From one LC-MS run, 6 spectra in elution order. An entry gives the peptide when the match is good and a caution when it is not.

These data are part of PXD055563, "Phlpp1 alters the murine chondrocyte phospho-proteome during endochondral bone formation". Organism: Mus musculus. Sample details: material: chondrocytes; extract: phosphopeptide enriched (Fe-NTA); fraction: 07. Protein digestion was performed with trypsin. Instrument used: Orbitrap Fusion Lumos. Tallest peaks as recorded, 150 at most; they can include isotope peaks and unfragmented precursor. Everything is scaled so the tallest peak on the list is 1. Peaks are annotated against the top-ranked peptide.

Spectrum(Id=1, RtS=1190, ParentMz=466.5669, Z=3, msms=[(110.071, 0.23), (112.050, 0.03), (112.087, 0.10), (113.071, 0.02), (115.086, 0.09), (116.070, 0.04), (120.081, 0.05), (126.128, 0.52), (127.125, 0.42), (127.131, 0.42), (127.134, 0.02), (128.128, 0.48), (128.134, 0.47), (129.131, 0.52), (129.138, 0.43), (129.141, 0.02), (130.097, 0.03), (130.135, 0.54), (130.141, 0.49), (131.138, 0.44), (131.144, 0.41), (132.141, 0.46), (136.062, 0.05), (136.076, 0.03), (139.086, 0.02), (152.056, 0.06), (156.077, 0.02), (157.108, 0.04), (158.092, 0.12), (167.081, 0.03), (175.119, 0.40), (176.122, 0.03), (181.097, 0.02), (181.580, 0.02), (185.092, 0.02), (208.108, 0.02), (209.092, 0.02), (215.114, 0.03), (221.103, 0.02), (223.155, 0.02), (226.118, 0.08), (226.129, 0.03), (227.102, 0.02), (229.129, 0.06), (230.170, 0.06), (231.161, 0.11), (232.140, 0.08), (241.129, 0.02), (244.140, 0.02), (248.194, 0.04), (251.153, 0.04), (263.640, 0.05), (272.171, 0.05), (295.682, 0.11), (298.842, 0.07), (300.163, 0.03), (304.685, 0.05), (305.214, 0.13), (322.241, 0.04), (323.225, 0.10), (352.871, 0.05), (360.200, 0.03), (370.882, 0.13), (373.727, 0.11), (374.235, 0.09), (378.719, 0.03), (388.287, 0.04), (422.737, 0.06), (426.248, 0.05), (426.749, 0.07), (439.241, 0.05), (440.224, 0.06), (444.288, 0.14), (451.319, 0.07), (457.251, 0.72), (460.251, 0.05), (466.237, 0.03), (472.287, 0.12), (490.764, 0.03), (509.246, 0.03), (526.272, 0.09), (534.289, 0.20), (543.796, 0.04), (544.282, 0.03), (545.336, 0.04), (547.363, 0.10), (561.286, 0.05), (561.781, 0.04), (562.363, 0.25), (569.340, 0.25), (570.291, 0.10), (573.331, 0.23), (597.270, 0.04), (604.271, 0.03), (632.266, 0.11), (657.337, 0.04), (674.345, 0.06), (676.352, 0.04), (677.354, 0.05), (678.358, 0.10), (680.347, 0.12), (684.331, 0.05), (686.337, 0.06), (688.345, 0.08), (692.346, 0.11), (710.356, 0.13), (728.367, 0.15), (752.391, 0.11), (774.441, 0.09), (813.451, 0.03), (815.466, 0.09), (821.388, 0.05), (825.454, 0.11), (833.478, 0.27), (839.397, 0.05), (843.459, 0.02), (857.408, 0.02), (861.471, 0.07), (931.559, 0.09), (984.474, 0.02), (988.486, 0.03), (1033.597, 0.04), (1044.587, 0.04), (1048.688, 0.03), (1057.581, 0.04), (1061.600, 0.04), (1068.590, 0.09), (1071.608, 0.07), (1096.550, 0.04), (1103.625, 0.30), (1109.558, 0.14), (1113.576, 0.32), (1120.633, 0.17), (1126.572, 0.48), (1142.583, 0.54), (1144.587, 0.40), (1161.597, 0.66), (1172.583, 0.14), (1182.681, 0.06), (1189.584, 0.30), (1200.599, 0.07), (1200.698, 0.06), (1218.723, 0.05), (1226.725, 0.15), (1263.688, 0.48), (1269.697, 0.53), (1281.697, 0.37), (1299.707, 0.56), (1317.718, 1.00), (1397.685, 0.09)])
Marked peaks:
457.251: y4
130.135: reporter ion
129.131: reporter ion
126.128: reporter ion
130.141: reporter ion
128.128: reporter ion
128.134: reporter ion
132.141: reporter ion
131.138: reporter ion
129.138: reporter ion
127.125: reporter ion
127.131: reporter ion
131.144: reporter ion
175.119: y1
562.363: a2
573.331: b2-NH3
305.214: cleaved tag
710.356: y7-H3PO4
158.092: y1-NH3
231.161: b1 2+
295.682: b2 2+
112.087: R-NH3 immonium
526.272: y5-H3PO4
774.441: b4
1397.685: parent
232.140: y2
440.224: y4-NH3
229.129: y4 2+
439.241: y4-H2O
839.397: y8-H3PO4
263.640: y5-H3PO4 2+
157.108: y1-H2O
378.719: b4-H2O 2+
360.200: y3
215.114: y2-NH3
176.122: y1 13C
127.134: reporter ion
129.141: reporter ion
843.459: b5-H3PO4
Call: (tmtpro)-REPSS(ph)PQGR, firm
Modifications: a TMTpro tag on the N-terminus and phosphorylation on S5; Monoisotopic mass: 1396.6785 Da; Cleavages seen: 7 of 8; Protein match: MAP kinase-activating death domain protein (Madd, Q80U28)

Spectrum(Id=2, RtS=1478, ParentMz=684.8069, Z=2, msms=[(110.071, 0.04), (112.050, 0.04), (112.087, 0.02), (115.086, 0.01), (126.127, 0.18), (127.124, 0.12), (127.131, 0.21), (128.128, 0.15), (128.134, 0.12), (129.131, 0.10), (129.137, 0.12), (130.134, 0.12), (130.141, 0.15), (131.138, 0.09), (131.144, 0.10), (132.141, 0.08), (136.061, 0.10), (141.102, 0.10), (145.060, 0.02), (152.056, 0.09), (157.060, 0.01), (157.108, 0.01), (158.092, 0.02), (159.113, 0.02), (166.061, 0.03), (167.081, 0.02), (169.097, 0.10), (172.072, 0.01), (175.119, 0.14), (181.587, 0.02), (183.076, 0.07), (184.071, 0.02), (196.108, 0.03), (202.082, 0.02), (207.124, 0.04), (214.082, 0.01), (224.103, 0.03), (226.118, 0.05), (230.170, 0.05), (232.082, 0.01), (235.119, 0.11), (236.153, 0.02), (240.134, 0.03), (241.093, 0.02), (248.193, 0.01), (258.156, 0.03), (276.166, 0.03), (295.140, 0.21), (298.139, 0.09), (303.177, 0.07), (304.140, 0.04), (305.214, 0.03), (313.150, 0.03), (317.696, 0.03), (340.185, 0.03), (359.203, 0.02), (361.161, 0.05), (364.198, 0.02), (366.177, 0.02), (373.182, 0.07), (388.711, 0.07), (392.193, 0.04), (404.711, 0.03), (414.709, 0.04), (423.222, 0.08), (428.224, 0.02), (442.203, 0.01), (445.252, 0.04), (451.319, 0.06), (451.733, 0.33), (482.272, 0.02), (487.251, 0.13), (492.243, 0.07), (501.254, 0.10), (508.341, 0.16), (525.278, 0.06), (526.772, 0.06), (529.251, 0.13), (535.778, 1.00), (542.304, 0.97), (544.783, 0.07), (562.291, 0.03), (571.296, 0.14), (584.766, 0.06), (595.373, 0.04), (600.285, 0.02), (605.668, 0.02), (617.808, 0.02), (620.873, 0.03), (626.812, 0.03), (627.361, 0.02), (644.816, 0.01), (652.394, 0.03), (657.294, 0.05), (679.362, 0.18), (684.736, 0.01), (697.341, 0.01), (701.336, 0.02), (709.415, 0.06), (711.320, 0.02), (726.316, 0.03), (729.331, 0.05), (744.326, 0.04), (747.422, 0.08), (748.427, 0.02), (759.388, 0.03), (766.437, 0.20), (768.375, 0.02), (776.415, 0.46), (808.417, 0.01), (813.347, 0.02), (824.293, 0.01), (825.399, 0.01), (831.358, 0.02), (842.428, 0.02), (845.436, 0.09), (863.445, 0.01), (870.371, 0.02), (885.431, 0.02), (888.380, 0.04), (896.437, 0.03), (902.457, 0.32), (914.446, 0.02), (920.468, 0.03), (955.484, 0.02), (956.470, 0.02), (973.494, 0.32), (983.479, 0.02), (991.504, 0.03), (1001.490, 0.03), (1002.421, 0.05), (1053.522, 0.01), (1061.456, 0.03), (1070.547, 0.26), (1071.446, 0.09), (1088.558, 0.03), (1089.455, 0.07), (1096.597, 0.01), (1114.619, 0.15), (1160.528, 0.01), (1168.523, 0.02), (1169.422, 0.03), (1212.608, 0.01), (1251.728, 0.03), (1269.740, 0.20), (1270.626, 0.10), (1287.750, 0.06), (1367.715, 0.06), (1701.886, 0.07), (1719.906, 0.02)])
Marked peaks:
535.778: y12-H3PO4 2+
542.304: y6
776.415: y8
451.733: y10-H3PO4 2+
902.457: y10-H3PO4
973.494: y11-H3PO4
1070.547: y12-H3PO4
127.131: reporter ion
679.362: y7
126.127: reporter ion
128.128: reporter ion
130.141: reporter ion
175.119: y1
571.296: y13-H3PO4 2+
487.251: y11-H3PO4 2+
129.137: reporter ion
127.124: reporter ion
130.134: reporter ion
128.134: reporter ion
235.119: PH internal
129.131: reporter ion
131.144: reporter ion
141.102: AP-CO internal
169.097: AP internal
298.139: b3
131.138: reporter ion
845.436: y9-H3PO4
132.141: reporter ion
423.222: y9-H3PO4 2+
388.711: y8 2+
303.177: y3
183.076: b2-H2O
584.766: y12 2+
525.278: y6-NH3
729.331: b8-H3PO4
226.118: PAG internal
445.252: y5
207.124: PH-CO internal
110.071: H immonium
340.185: y7 2+
240.134: APA internal
759.388: y8-NH3
112.087: R-NH3 immonium
158.092: y1-NH3
428.224: y5-NH3
1168.523: y12
157.108: y1-H2O
Call: (ac)-SAPAGS(ph)PHPAAGAR, firm
Modifications: acetylation on the N-terminus and phosphorylation on S6; Monoisotopic mass: 1367.5983 Da; Cleavages seen: 8 of 13; Protein match: SEC24 homolog B, COPII coat complex component (Sec24b, Q80ZX0)

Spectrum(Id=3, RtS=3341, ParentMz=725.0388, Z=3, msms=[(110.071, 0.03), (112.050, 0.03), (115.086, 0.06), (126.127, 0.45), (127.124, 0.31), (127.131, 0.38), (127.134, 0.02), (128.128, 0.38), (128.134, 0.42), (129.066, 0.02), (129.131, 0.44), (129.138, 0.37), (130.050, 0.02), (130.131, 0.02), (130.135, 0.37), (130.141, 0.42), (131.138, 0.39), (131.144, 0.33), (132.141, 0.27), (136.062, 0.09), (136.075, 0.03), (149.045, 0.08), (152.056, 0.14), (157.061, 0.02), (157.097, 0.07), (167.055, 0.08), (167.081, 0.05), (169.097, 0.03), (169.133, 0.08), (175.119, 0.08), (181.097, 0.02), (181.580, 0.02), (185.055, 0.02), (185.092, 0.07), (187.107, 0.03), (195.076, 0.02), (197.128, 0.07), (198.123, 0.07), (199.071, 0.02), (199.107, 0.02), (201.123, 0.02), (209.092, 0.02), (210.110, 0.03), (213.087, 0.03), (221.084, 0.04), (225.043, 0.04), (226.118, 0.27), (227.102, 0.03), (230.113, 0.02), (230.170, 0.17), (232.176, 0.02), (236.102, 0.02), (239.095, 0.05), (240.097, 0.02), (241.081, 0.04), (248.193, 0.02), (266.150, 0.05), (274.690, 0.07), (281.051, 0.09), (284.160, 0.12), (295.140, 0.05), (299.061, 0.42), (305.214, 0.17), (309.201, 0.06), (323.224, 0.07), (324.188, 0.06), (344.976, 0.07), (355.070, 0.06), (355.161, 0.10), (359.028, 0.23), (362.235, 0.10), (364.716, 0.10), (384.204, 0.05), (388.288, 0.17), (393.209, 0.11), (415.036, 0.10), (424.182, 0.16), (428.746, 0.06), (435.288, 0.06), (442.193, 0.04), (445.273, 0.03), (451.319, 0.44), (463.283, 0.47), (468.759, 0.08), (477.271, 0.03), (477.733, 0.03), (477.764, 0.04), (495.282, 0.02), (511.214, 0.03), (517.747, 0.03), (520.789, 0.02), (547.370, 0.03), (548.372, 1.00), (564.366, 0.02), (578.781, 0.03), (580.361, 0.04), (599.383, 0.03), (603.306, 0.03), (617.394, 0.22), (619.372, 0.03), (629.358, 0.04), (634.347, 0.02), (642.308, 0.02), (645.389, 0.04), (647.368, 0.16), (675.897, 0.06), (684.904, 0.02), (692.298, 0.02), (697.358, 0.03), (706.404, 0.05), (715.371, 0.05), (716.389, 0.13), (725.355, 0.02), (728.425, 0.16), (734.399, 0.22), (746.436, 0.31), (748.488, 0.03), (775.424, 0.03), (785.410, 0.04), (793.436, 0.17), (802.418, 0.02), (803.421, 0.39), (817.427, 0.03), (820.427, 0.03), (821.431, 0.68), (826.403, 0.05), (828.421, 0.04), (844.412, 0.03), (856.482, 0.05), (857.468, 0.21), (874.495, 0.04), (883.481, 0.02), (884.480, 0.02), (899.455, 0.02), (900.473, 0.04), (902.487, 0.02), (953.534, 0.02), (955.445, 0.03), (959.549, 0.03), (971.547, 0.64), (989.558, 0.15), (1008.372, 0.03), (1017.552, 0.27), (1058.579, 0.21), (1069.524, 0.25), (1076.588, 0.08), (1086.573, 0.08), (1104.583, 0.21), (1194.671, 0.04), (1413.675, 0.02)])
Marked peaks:
548.372: y2
821.431: b6
971.547: y6-H3PO4
463.283: b2
126.127: reporter ion
451.319: y1
129.131: reporter ion
128.134: reporter ion
130.141: reporter ion
131.138: reporter ion
803.421: b6-H2O
127.131: reporter ion
128.128: reporter ion
129.138: reporter ion
130.135: reporter ion
131.144: reporter ion
746.436: y4-H3PO4
127.124: reporter ion
1017.552: b8
226.118: PQ internal
132.141: reporter ion
1069.524: y6
617.394: y3-H3PO4
734.399: b5
1104.583: b9
1058.579: y7-H3PO4
305.214: cleaved tag
793.436: a6
647.368: b4
989.558: a8
716.389: b5-H2O
284.160: SPV internal
355.161: PQE internal
362.235: b1
1076.588: a9
1086.573: b9-H2O
169.133: PV-CO internal
197.128: PV internal
274.690: y2 2+
185.092: PS internal
198.123: PQ-CO internal
157.097: PS-CO internal
435.288: a2
309.201: y3-H3PO4 2+
167.081: PS-H2O internal
826.403: y4-H2O
706.404: a5
266.150: SPV-H2O internal
715.371: y3
900.473: b7-H2O
629.358: b4-H2O
442.193: SPQE internal
874.495: y5-H3PO4
445.273: b2-H2O
187.107: VS internal
169.097: VS-H2O internal
477.733: y5-H2O 2+
844.412: y4
619.372: a4
578.781: y7 2+
955.445: y5-NH3
697.358: y3-H2O
199.107: TP internal
127.134: reporter ion
130.131: reporter ion
181.097: TP-H2O internal
Call: (tmtpro)-GTPSSSPVSPQES(ph)PK(tmtpro), firm
Modifications: a TMTpro tag on the N-terminus, phosphorylation on S13 and a TMTpro tag on K15; Monoisotopic mass: 2172.0961 Da; Cleavages seen: 11 of 14; Protein match: Sorbin and SH3 domain-containing protein 1 (Sorbs1, Q62417)

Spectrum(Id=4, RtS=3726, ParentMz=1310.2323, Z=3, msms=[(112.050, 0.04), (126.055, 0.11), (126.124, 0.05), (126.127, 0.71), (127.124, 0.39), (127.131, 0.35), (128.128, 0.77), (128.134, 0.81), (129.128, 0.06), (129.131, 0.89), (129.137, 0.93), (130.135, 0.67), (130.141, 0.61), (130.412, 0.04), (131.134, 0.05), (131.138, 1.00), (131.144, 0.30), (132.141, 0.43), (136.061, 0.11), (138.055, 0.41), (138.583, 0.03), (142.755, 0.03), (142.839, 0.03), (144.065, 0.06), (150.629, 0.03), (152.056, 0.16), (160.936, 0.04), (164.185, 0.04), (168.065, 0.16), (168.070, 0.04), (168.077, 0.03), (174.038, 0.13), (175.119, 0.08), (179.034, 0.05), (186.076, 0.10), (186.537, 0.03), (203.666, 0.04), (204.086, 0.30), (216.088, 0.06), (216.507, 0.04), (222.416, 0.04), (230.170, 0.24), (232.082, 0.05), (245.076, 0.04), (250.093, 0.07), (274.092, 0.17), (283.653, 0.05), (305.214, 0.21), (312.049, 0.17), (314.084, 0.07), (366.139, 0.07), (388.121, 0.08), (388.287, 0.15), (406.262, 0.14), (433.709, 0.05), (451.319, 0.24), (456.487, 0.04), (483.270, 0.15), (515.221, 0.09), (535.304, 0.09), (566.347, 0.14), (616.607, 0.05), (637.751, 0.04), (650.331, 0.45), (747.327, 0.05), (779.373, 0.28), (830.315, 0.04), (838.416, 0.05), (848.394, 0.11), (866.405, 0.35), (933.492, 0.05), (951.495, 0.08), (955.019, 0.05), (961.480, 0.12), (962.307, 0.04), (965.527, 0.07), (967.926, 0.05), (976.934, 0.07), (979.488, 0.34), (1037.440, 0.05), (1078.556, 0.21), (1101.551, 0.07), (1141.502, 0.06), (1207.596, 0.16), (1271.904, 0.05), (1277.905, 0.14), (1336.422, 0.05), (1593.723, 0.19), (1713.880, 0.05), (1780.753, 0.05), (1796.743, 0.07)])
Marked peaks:
131.138: reporter ion
129.137: reporter ion
129.131: reporter ion
128.134: reporter ion
128.128: reporter ion
126.127: reporter ion
130.135: reporter ion
130.141: reporter ion
650.331: b3
132.141: reporter ion
127.124: reporter ion
866.405: b5
127.131: reporter ion
979.488: b6
131.144: reporter ion
779.373: b4
451.319: y1
1078.556: b7
305.214: cleaved tag
1593.723: y11-H3PO4
1207.596: b8
483.270: y5 2+
566.347: y2
406.262: b1
961.480: b6-H2O
848.394: b5-H2O
515.221: DREN internal
535.304: b2
951.495: a6
976.934: y14-H3PO4 2+
965.527: y5
129.128: reporter ion
131.134: reporter ion
126.124: reporter ion
838.416: a5
Call: (tmtpro)-TEDESLVENNDNVDETEGS(ph)EEEDRENDK(tmtpro), fair; else (tmtpro)-TEDESLVENNDNVDET(ph)EGSEEEDRENDK(tmtpro), speculative
Localization is not certain.
Protein match: Isoform 2 of Nuclear autoantigenic sperm protein (Nasp, Q99MD9-2)

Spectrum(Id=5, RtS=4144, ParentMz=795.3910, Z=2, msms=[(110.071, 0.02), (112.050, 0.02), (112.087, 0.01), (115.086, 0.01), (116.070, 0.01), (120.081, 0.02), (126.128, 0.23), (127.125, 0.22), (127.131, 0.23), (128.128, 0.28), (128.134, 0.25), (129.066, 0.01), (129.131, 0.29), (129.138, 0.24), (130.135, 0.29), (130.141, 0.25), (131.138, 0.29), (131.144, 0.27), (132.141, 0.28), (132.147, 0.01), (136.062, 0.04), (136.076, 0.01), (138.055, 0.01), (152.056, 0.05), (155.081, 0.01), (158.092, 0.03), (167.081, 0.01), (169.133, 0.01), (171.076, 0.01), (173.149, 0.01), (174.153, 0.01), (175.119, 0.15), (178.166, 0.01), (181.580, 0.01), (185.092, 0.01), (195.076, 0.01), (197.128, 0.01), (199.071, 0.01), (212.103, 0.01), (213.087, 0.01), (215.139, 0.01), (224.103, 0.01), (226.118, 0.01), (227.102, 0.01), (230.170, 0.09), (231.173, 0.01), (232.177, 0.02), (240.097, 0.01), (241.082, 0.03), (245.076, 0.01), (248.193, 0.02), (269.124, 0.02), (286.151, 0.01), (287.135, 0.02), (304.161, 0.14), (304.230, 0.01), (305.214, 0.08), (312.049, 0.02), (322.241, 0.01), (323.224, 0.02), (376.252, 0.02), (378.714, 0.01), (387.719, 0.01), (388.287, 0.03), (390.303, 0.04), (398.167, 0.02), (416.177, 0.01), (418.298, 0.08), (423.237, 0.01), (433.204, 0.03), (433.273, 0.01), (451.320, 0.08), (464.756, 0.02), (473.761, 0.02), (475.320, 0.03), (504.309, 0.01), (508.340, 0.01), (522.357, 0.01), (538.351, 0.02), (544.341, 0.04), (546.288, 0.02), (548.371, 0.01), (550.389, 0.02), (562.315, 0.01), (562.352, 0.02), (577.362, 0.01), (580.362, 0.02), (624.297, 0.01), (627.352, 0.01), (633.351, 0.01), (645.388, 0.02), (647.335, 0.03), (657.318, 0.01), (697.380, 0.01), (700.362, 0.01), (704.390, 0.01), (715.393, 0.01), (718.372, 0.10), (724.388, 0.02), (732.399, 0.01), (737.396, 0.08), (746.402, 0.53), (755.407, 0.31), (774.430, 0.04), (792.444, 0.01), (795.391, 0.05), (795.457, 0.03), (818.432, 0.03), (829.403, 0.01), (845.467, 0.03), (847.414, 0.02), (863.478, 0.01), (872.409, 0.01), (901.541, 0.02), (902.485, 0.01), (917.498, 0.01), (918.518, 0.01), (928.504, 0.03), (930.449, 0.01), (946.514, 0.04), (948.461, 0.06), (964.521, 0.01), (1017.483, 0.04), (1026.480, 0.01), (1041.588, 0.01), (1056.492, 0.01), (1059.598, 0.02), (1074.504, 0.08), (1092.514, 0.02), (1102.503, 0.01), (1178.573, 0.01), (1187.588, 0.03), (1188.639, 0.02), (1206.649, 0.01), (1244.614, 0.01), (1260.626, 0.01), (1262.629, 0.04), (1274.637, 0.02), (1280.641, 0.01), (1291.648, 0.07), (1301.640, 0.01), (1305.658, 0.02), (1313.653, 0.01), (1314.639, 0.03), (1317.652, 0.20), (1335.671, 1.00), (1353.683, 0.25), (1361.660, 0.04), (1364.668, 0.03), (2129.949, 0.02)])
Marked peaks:
746.402: parent-H3PO4 2+
130.135: reporter ion
129.131: reporter ion
131.138: reporter ion
132.141: reporter ion
128.128: reporter ion
131.144: reporter ion
130.141: reporter ion
128.134: reporter ion
129.138: reporter ion
127.131: reporter ion
126.128: reporter ion
127.125: reporter ion
175.119: y1
304.161: y2
718.372: y6
1074.504: y10-H3PO4
305.214: cleaved tag
418.298: b1
948.461: y8
795.391: parent 2+
946.514: b7-H3PO4
544.341: b3-H3PO4
390.303: a1
1017.483: y9-H3PO4
774.430: b5-H3PO4
475.320: b2
845.467: b6-H3PO4
433.204: y3
647.335: y5
158.092: y1-NH3
1188.639: b9-H3PO4
546.288: y4
847.414: y7
645.388: b4-H3PO4
1059.598: b8-H3PO4
287.135: y2-NH3
1026.480: b7-H2O
416.177: y3-NH3
829.403: y7-H2O
112.087: R-NH3 immonium
286.151: y2-H2O
930.449: y8-H2O
700.362: y6-H2O
872.409: b5
132.147: reporter ion
Call: (tmtpro)-LGS(ph)TEATIEER, good
Modifications: a TMTpro tag on the N-terminus and phosphorylation on S3; Monoisotopic mass: 1588.7670 Da; Cleavages seen: 10 of 10; Protein match: WD repeat-containing protein 43 (Wdr43, Q6ZQL4)

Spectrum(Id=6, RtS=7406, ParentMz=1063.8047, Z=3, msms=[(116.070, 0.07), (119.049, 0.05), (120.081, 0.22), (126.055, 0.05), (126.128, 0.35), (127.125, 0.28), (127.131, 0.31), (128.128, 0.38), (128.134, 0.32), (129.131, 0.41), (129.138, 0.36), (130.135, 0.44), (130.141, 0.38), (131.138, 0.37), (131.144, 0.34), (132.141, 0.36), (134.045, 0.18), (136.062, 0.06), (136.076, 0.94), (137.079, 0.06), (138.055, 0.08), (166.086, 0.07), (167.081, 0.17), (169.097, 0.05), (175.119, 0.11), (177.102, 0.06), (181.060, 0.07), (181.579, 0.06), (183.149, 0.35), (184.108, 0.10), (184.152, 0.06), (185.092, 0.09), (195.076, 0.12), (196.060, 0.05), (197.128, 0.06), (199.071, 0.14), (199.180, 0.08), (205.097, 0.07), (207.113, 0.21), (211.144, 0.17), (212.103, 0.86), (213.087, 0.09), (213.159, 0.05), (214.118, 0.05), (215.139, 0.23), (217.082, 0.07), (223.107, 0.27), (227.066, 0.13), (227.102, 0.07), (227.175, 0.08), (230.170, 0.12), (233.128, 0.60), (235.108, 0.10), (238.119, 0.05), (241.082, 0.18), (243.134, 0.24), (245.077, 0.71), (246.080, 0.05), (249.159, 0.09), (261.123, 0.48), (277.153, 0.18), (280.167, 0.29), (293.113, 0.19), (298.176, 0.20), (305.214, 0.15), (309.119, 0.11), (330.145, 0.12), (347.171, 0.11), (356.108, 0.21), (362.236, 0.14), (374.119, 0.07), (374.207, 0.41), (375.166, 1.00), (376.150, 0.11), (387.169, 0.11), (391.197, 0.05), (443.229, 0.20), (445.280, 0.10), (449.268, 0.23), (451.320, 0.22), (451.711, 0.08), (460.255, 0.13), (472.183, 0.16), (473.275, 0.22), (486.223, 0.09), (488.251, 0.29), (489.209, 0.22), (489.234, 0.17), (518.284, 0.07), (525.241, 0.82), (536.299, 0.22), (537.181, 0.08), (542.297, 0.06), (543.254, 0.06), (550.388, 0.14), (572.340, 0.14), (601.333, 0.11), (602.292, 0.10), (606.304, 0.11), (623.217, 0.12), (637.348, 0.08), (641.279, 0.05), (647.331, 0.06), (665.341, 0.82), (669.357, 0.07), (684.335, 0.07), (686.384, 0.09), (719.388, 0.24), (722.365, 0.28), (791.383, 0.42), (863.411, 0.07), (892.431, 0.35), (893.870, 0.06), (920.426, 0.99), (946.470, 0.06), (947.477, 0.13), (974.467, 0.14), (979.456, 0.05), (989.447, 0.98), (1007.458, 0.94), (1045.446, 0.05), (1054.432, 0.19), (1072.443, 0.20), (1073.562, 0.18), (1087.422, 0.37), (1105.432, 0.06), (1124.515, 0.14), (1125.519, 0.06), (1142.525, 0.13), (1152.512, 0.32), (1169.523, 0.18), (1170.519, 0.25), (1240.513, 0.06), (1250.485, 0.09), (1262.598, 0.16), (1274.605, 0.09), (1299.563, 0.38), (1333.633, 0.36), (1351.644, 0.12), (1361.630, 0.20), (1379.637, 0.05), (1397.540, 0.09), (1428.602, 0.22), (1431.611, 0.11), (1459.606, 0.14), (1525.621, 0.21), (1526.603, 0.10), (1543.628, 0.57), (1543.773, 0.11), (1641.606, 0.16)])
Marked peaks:
375.166: PNY internal
920.426: b7-H3PO4
136.076: Y immonium
1007.458: b8-H3PO4
665.341: b4
245.077: y2-H2O
1543.628: b12-H3PO4
130.135: reporter ion
791.383: b6-H3PO4
129.131: reporter ion
374.207: PYL internal
1299.563: b10-H3PO4
130.141: reporter ion
128.128: reporter ion
131.138: reporter ion
1087.422: b8-H2O
129.138: reporter ion
132.141: reporter ion
126.128: reporter ion
131.144: reporter ion
128.134: reporter ion
127.131: reporter ion
488.251: PNYL internal
127.125: reporter ion
722.365: b5
1170.519: b9-H3PO4
449.268: b2
473.275: PYLV internal
1428.602: b11-H3PO4
536.299: b3
489.209: NPNY internal
356.108: EED-H2O internal
489.234: DPYL internal
1641.606: b12
305.214: cleaved tag
572.340: PYLVV internal
362.236: b1
601.333: PNYLL internal
376.150: DPY internal
1250.485: b9-H2O
686.384: PYLVVN internal
1397.540: b10
637.348: a4
537.181: YEED internal
863.411: y7
374.119: EED internal
518.284: b3-H2O
137.079: Y immonium 13C
647.331: b4-H2O
1105.432: b8
391.197: NYL internal
246.080: y2-H2O 13C
Call: (tmtpro)-GSSEGS(ph)ESYEEDPYLVVNPNYLLED, firm
Modifications: a TMTpro tag on the N-terminus and phosphorylation on S6; Monoisotopic mass: 3188.3923 Da; Cleavages seen: 9 of 24; Protein match: DNA replication licensing factor MCM6 (Mcm6, P97311)